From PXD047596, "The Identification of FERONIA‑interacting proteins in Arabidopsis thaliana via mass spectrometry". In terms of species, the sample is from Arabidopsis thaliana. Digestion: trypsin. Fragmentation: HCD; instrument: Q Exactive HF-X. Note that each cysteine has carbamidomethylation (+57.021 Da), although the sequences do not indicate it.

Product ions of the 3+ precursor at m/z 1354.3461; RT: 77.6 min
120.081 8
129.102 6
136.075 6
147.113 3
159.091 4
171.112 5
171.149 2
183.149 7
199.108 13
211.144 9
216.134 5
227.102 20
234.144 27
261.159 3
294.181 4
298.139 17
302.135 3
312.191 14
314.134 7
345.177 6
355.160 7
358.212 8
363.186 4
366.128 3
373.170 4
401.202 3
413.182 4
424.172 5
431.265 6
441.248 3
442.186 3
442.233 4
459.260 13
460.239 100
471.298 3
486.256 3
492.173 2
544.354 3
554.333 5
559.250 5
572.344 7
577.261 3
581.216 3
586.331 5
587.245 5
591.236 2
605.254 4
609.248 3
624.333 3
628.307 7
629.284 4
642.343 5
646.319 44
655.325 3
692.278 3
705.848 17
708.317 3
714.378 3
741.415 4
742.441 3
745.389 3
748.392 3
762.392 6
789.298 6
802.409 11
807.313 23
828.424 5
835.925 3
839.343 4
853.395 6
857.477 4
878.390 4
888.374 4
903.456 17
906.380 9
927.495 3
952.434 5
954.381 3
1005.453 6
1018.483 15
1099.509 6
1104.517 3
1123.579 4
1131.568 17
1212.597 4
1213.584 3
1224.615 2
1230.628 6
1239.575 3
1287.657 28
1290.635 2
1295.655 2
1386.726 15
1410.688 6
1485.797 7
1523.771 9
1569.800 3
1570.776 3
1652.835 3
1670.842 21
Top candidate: TPLFLGLDEHTADLFPEAGSYSDVVVGVLDTGVWPESK (very strong, 99%)
PTMs: none; Calculated monoisotopic mass: 4059.9993 Da; Mass error: +4.2 ppm; Explained intensity: 77%; Cleavages seen: 25 of 37; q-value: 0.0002; Precursor neutral mass: 4060.016 Da; Residues whose order the peaks leave open: T1-P2, G6-D8, E9-H10, P16-V24
What each peak is:
| m/z | ion |
|---|---|
| 120.081 | imm(F) |
| 129.102 | y1-H2O |
| 136.075 | imm(Y) |
| 147.113 | y1 |
| 159.091 | imm(W) |
| 171.112 | a2 |
| 183.149 | int. PL-CO |
| 199.108 | b2 |
| 211.144 | int. PL |
| 216.134 | y2-H2O |
| 227.102 | int. PE |
| 234.144 | y2 |
| 261.159 | int. LF |
| 294.181 | b3-H2O |
| 298.139 | int. PEA |
| 302.135 | int. SDV |
| 312.191 | b3 |
| 314.134 | int. PES |
| 345.177 | y3-H2O |
| 355.160 | int. PEAG |
| 358.212 | int. PLF |
| 363.186 | y3 |
| 366.128 | int. YSD |
| 373.170 | int. DTGV |
| 401.202 | int. TADL |
| 413.182 | int. WPE |
| 431.265 | a4 |
| 441.248 | b4-H2O |
| 442.233 | y4-H2O |
| 459.260 | b4 |
| 460.239 | y4 |
| 471.298 | int. PLFL |
| 554.333 | b5-H2O |
| 572.344 | b5 |
| 605.254 | int. PEAGSY |
| 628.307 | y5-H2O |
| 646.319 | y5 |
| 705.848 | b13 2+ |
| 745.389 | y6 |
| 762.392 | b14 2+ |
| 802.409 | y7 |
| 835.925 | b15 2+ |
| 857.477 | b8 |
| 903.456 | y8 |
| 1018.483 | y9 |
| 1123.579 | b10 |
| 1131.568 | y10 |
| 1224.615 | b11 |
| 1230.628 | y11 |
| 1287.657 | y12 |
| 1295.655 | b12 |
| 1386.726 | y13 |
| 1410.688 | b13 |
| 1485.797 | y14 |
| 1523.771 | b14 |
| 1570.776 | b30-H2O 2+ |
| 1652.835 | b15-H2O |
| 1670.842 | b15 |